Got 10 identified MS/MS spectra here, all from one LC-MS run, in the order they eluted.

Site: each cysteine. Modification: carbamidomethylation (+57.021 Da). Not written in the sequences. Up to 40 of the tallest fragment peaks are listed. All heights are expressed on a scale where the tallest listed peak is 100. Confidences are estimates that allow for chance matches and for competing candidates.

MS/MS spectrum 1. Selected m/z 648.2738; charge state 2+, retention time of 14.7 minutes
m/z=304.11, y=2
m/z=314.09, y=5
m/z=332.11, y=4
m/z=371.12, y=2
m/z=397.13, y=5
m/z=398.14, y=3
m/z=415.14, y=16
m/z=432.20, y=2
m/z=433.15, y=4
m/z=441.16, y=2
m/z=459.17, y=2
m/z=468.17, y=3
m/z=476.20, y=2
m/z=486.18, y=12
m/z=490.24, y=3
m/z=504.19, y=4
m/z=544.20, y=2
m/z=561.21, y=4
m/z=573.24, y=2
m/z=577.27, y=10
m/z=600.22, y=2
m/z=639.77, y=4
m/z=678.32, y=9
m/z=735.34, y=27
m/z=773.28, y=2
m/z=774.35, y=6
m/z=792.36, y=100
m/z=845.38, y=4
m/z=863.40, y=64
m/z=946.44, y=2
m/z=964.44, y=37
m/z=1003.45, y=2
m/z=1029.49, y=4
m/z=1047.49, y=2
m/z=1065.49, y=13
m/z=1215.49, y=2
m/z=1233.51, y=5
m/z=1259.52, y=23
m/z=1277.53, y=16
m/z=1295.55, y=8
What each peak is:
  490.24 y3 +WER
  577.27 y4 +S
  678.32 y5 +T
  735.34 y6 +G
  792.36 y7 +G
  863.40 y8 +A
  432.20 y8^2+
  964.44 y9 +T
  1065.49 y10 +T
  332.11 b3 +DDT
  433.15 b4 +T
  504.19 b5 +A
  561.21 b6 +G
  774.35 y7-H2O
  845.38 y8-H2O
  946.44 y9-H2O
  1047.49 y10-H2O
  314.09 b3-H2O
  415.14 b4-H2O
  486.18 b5-H2O
  600.22 b7-H2O
  304.11 a3
  476.20 a5
  1295.55 parent
First choice: DDTTAGGTSWER (prob. 99%)
Elemental formula: C52H78N16O23 | Observed mass: 1294.533 Da

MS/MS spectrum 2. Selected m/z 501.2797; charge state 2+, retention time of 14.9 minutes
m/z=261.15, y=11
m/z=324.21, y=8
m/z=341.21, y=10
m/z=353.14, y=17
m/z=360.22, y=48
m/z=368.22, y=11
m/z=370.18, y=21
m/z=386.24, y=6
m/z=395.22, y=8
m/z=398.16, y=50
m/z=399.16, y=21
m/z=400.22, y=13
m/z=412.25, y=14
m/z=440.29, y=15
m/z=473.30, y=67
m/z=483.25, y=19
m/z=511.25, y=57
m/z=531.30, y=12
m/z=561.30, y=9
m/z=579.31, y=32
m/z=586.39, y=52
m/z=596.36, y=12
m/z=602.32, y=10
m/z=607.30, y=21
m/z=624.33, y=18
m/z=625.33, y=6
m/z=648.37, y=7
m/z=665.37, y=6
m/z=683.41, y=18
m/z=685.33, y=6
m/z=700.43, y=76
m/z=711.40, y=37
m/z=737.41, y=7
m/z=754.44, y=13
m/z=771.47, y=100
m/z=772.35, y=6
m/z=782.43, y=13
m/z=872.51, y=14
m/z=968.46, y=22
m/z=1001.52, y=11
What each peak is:
  261.15 y2 +NK
  360.22 y3 +V
  473.30 y4 +I
  586.39 y5 +L
  700.43 y6 +N
  771.47 y7 +A
  386.24 y7^2+
  872.51 y8 +T
  683.41 y6-NH3
  754.44 y7-NH3
  398.16 b4-H2O
  511.25 b5-H2O
  624.33 b6-H2O
  341.21 int(NLI)
  440.29 int(NLIV)
First choice: ETANLIVNK (prob. 99%)
Elemental formula: C43H76N12O15 | Observed mass: 1000.545 Da

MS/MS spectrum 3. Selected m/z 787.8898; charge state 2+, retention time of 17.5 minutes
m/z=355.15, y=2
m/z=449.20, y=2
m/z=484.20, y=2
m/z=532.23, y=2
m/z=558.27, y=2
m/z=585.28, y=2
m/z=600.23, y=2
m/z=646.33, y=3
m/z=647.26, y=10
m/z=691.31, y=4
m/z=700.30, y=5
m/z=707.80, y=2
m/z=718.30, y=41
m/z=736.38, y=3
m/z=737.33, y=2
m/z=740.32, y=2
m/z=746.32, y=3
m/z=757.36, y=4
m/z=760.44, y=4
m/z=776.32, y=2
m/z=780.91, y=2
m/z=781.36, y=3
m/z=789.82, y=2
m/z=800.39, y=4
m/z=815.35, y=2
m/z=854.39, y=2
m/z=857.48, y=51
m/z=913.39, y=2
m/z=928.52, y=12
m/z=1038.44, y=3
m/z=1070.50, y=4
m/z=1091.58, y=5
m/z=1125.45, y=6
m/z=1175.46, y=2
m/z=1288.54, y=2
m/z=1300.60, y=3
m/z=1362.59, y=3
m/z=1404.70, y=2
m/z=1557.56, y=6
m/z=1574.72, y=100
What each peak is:
  760.44 y8
  857.48 y9 +P
  928.52 y10 +A
  1091.58 y11 +Y
  646.33 y13^2+ +AE
  355.15 b4
  484.20 b5 +E
  647.26 b6 +Y
  718.30 b7 +A
  815.35 b8 +P
  700.30 b7-H2O
First choice: GPEAEYAPPPGPPPAK (prob. 90%)
Elemental formula: C73H107N17O22 | Observed mass: 1573.765 Da

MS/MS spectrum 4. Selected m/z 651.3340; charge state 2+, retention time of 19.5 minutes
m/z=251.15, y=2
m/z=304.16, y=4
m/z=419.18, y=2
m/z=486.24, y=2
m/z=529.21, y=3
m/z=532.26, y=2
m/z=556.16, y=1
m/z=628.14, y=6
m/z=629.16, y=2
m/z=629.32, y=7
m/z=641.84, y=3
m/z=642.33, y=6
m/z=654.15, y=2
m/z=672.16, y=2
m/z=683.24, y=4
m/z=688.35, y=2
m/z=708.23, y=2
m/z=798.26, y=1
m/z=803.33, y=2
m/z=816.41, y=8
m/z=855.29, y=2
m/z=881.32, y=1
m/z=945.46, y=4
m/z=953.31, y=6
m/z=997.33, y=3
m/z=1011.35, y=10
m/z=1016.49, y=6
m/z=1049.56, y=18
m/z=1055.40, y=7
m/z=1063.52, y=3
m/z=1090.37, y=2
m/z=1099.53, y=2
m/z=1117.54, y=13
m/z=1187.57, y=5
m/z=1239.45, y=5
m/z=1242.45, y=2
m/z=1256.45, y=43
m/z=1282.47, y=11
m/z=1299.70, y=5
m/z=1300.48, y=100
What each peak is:
  688.35 y6
  816.41 y7 +Q
  945.46 y8 +E
  1016.49 y9 +A
  1117.54 y10 +T
  486.24 b5
  1099.53 y10-H2O
  642.33 parent-H2O^2+
First choice: LATAEQELEAAR (prob. 90%)
Elemental formula: C54H92N16O21 | Observed mass: 1300.653 Da

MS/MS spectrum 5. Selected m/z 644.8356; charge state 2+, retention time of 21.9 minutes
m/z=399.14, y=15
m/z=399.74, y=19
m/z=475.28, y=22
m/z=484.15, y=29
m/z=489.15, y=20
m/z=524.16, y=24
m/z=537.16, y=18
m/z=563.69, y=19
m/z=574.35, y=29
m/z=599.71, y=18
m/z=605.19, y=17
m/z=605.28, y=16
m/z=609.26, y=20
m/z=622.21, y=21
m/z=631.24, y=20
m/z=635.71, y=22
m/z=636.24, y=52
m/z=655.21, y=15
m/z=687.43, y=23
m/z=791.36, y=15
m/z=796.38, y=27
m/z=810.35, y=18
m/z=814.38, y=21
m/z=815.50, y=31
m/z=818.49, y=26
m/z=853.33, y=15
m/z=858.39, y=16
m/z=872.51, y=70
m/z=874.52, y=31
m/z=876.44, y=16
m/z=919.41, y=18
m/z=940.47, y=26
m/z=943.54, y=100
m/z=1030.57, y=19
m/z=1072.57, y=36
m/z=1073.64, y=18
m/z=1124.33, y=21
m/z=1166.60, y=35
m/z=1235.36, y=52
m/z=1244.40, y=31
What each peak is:
  475.28 y5
  574.35 y6 +V
  687.43 y7 +L
  815.50 y8 +Q
  872.51 y9 +G
  943.54 y10 +A
  814.38 b8
  399.14 b4-H2O
  796.38 b8-H2O
First choice: SEEAGQLVSGIAK (prob. 99%)
Elemental formula: C54H93N15O21 | Observed mass: 1287.657 Da

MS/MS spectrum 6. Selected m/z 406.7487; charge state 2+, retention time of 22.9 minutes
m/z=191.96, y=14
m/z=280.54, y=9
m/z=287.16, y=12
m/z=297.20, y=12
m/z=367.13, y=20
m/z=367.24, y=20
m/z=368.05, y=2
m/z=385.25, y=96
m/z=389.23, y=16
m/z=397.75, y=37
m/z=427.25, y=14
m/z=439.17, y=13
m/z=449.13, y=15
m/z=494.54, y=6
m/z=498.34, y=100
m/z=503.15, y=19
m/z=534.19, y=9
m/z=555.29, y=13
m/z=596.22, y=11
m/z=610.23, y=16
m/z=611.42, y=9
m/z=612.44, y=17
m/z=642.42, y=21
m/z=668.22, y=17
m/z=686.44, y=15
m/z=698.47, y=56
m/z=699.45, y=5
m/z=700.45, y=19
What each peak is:
  385.25 y3 +PLR
  498.34 y4 +I
  611.42 y5 +I
  698.47 y6 +S
  397.75 parent-H2O^2+
First choice: GGSIIPLR (prob. 98%)
Elemental formula: C36H65N11O10 | Observed mass: 811.483 Da

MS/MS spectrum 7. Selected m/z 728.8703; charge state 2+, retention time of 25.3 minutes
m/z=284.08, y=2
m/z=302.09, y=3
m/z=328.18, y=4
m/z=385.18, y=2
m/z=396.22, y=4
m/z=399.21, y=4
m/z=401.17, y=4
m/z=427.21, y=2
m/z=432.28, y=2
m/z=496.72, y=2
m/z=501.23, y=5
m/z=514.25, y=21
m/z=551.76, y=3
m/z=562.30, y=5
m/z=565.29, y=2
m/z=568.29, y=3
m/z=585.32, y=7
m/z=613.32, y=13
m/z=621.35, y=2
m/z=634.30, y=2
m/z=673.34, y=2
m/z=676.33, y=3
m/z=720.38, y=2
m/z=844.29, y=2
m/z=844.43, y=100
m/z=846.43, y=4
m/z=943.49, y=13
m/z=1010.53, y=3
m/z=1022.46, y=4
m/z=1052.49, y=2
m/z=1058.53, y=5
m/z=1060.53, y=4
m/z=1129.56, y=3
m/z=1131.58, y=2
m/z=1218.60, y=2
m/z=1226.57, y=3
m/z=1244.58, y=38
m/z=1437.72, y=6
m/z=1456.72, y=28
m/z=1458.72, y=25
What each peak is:
  562.30 y5
  676.33 y6 +N
  844.43 y8 +PA
  943.49 y9 +V
  1058.53 y10 +D
  1129.56 y11 +A
  565.29 y11^2+
  1244.58 y12 +D
  328.18 b3 +IVD
  399.21 b4 +A
  514.25 b5 +D
  613.32 b6 +V
  1226.57 y12-H2O
  585.32 a6
  720.38 parent-NH3^2+
  396.22 int(PANL)
First choice: IVDADVPANLAACK (prob. 90%)
Elemental formula: C62H105N17O21S | Observed mass: 1455.726 Da

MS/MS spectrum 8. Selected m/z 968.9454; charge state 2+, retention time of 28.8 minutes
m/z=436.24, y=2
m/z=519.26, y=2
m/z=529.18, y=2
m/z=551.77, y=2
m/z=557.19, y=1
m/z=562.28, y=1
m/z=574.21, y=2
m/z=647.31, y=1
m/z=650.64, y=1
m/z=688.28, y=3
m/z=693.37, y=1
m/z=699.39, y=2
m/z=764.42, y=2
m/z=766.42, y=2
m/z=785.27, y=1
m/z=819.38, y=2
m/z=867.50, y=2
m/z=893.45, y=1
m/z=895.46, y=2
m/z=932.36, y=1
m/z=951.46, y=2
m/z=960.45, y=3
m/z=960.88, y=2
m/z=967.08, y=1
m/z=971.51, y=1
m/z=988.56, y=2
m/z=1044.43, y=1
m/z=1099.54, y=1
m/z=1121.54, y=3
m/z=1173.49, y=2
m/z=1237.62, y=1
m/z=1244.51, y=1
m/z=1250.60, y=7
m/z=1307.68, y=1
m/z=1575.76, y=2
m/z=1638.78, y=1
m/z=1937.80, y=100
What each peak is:
  436.24 y4
  693.37 y7 +SGL
  764.42 y8 +A
  893.45 y9 +E
  1121.54 y11 +DL
  1250.60 y12 +E
  574.21 b6
  1044.43 b10
  1173.49 b11 +E
  1244.51 b12 +A
  557.19 b6-NH3
  960.45 parent-NH3^2+
First choice: ANDSGEIEDLEASGLTSTK (prob. 90%)
Elemental formula: C78H129N21O36 | Observed mass: 1935.876 Da

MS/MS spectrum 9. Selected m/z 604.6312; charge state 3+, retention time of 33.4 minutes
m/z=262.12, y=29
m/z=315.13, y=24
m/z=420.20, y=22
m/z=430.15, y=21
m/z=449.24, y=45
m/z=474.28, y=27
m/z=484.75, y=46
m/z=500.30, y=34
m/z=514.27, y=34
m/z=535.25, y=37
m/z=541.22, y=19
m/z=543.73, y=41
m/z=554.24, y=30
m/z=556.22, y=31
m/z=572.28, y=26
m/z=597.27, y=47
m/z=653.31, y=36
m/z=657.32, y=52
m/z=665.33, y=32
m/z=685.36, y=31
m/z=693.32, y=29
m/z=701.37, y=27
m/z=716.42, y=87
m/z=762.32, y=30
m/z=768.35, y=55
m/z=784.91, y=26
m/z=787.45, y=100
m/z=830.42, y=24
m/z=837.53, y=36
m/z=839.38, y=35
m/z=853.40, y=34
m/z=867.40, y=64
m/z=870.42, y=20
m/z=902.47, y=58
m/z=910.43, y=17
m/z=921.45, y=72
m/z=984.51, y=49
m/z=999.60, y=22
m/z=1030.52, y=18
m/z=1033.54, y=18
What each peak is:
  474.28 y4
  716.42 y6 +LE
  787.45 y7 +A
  902.47 y8 +D
  1030.52 y10 +GA
  839.38 b9
  910.43 b10 +A
  693.32 b7-H2O
  315.13 int(QAD)
First choice: ADPIQADAGADALEVIDK (prob. 90%)
Elemental formula: C77H126N20O30 | Observed mass: 1810.872 Da

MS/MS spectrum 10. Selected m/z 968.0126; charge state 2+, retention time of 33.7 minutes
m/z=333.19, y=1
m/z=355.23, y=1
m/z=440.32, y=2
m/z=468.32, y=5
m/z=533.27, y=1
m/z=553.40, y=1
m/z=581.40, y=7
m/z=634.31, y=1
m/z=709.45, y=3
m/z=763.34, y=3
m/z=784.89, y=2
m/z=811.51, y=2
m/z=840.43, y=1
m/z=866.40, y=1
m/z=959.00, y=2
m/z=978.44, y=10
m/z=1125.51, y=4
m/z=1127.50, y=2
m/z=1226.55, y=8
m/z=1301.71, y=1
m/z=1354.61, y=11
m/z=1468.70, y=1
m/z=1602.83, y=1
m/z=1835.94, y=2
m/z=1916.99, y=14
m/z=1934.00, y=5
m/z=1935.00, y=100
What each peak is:
  333.19 y3 +SAR
  533.27 y5 +AE
  634.31 y6 +T
  763.34 y7 +E
  978.44 y9 +NT
  1125.51 y10 +F
  1226.55 y11 +T
  1354.61 y12 +Q
  840.43 y15^2+ +LVI
  1835.94 y17 +GV
  468.32 b5
  581.40 b6 +I
  709.45 b7 +Q
  1301.71 b12
  1602.83 b15 +TAE
  440.32 a5
  553.40 a6
  959.00 parent-H2O^2+
  1935.00 parent
First choice: VGVLVIQTFNTETAESAR (prob. 99%)
Elemental formula: C84H139N23O29 | Observed mass: 1934.011 Da

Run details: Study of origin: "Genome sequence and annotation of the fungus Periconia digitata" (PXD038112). organism=Periconia digitata. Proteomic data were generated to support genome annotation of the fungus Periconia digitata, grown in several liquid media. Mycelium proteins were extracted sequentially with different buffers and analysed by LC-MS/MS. Sample conditions: strain: Y3 (CNCM I-4278); material: mycelium. The proteins underwent trypsin digestion. These spectra were measured on timsTOF Pro.